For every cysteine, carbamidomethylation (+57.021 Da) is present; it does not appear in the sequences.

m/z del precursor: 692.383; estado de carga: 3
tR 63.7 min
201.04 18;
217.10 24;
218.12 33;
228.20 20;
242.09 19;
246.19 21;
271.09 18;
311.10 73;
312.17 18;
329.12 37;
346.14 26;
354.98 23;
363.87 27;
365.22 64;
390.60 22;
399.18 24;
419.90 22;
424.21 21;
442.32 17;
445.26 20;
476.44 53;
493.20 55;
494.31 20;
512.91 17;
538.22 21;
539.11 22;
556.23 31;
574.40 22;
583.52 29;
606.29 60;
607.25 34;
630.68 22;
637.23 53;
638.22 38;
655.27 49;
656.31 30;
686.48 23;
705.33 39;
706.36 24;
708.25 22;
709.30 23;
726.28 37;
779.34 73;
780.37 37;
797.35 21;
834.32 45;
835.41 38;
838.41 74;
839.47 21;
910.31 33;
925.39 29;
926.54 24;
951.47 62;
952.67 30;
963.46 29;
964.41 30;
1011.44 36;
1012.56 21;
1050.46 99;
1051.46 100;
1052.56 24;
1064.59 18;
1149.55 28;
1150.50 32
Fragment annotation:
- 246.19: y2 +AR
- 779.34: y7
- 910.31: y8 +M
- 1011.44: y9 +T
- 655.27: y12²⁺ +AIL
- 442.32: b4
- 838.41: b8
- 419.90: b8²⁺
- 476.44: b9²⁺ +I
- 1064.59: b10 +L
- 583.52: b11²⁺ +T
- 424.21: b4-H2O
- 637.23: b6-NH3
- 574.40: b11-H2O²⁺
- 951.47: b9 or b18²⁺
- 686.48: precursor-H2O³⁺
- 780.37: y7 13C
- 839.47: b8 13C
- 1012.56: y9 13C
Call: ATLRPDLAILTMSGFLEAR, 99%
Calculated monoisotopic mass: 2074.1245 Da; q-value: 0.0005; Source protein: Transcriptional repressor CcpN (ccpN, O34994); Protein positions: 37-55; Species: Bacillus subtilis; Stretches of unproven order: A1-R4, P5-L7, S13-E17, A18-R19

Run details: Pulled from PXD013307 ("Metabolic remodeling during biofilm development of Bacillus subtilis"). Taxon: Bacillus subtilis subsp. subtilis NCIB 3610 = ATCC 6051 = DSM 10. The sample was digested using trypsin. Fragmented using HCD. Fragment tolerance: 0.5 m/z.